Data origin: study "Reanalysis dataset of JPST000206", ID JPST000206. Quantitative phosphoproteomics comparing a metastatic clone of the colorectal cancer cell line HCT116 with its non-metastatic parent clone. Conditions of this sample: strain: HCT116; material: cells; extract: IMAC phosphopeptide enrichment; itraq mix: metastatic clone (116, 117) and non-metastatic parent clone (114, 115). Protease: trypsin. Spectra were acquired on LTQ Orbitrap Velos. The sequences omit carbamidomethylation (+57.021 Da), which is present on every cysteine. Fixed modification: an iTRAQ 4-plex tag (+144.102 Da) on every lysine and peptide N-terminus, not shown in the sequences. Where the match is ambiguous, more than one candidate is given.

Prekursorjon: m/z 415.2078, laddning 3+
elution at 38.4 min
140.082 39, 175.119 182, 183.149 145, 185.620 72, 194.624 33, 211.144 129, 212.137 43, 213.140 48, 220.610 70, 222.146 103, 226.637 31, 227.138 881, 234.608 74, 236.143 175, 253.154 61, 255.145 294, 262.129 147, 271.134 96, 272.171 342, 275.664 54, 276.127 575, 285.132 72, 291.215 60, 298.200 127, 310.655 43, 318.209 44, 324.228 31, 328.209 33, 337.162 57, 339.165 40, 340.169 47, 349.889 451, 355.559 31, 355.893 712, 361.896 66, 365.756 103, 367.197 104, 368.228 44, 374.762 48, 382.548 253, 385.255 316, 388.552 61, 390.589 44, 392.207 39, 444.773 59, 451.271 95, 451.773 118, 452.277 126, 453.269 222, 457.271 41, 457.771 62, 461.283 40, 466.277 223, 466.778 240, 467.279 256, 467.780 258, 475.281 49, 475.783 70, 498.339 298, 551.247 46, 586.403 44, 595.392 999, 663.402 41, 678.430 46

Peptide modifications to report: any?
Yes, report phosphorylation on S1 and phosphorylation on T3.

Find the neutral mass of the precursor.
1242.602 Da, where the mass equals 3 times (m/z − 1.00728).

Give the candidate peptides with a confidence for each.
S[+79.9663]RT[+79.9663]PLLPR
Posterior probability: 0.99
Close rivals: -

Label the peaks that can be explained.
m/z 175.119: y1
m/z 272.171: y2
m/z 385.255: y3
m/z 498.339: y4
m/z 595.392: y5
m/z 298.200: y5^2
m/z 234.608: b2^2
m/z 255.145: y2-NH3
m/z 368.228: y3-NH3
m/z 678.430: y6-H3PO4
m/z 185.620: b2-H3PO4^2
m/z 551.247: b3-H3PO4
m/z 276.127: b3-H3PO4^2
m/z 382.548: precursor-H3PO4^3
m/z 324.228: internal-PLL